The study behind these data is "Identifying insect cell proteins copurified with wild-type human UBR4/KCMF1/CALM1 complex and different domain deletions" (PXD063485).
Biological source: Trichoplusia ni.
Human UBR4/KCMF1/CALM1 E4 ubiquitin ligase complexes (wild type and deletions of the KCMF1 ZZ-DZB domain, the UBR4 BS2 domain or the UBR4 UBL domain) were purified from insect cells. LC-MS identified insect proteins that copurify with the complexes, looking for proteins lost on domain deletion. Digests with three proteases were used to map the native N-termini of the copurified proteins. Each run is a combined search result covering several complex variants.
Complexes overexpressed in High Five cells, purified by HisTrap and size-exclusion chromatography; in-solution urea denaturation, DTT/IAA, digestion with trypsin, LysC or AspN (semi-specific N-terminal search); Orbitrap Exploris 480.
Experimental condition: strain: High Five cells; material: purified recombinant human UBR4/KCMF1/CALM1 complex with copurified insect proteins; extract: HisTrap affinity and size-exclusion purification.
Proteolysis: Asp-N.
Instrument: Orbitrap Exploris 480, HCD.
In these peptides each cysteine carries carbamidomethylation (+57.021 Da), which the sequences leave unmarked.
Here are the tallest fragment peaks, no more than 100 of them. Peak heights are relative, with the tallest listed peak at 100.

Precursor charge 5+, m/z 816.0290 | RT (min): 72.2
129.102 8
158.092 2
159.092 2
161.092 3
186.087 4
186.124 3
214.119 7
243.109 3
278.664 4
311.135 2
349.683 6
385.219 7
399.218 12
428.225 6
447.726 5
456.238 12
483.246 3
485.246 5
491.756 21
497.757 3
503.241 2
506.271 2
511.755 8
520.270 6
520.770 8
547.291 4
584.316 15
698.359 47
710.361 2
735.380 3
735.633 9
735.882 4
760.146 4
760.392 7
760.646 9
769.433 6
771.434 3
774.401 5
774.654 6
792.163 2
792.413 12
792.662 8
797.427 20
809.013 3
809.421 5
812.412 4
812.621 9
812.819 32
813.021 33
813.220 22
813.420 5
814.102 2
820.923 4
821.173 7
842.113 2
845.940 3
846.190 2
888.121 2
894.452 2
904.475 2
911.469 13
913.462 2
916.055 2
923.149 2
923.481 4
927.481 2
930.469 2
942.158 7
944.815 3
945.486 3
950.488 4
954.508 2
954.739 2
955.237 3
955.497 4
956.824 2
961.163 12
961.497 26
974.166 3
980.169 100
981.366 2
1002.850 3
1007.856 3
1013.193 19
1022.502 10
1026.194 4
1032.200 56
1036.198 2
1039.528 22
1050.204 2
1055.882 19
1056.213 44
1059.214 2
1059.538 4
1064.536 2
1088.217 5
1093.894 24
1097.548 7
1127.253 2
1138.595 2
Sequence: DRGVGVNVNAGVGGGGWGEEEERKPRPIGTERAWKLTAA
Est. probability: 0.90
Molecular formula: C175H279N57O56
Calculated monoisotopic mass: 4075.0736 Da
Mass error: +8.6 ppm
Backbone bonds with an ion: 14 of 38
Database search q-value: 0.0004
Protein: Ankyrin repeat domain-containing protein 17 isoform X1 (LOC113496677, A0A7E5VUF2)
Location: 2451-2489
Organism: Trichoplusia ni
Neutral mass: 4075.109 Da
Order not fixed by the main ion series: D1-V4, G16-W17, G18-T37
Matched peaks:
m/z 161.092: y2
m/z 842.113: y22+++
m/z 923.149: y24+++
m/z 942.158: y25+++
m/z 961.163: y26+++
m/z 980.169: y27+++
m/z 1013.193: y28+++
m/z 1032.200: y29+++
m/z 1055.882: y30+++
m/z 1093.894: y31+++
m/z 428.225: b4
m/z 485.246: b5
m/z 584.316: b6
m/z 698.359: b7
m/z 349.683: b7++
m/z 797.427: b8
m/z 399.218: b8++
m/z 911.469: b9
m/z 456.238: b9++
m/z 491.756: b10++
m/z 1039.528: b11
m/z 520.270: b11++
m/z 1138.595: b12
m/z 894.452: b9-NH3
m/z 447.726: b9-NH3++
m/z 483.246: b10-NH3++
m/z 1022.502: b11-NH3
m/z 511.755: b11-NH3++
m/z 769.433: a8
m/z 812.621: precursor-NH3^5
m/z 158.092: int NA-CO
m/z 186.087: int NA
m/z 186.124: int VN-CO
m/z 214.119: int VN
m/z 243.109: int NAG
m/z 159.092: W immonium
m/z 520.770: b11++ isotope
m/z 812.819: precursor-NH3^5 isotope
m/z 813.021: precursor-NH3^5 2nd isotope
m/z 813.220: precursor-NH3^5 3rd isotope
m/z 923.481: y24+++ isotope
m/z 961.497: y26+++ isotope
m/z 1056.213: y30+++ isotope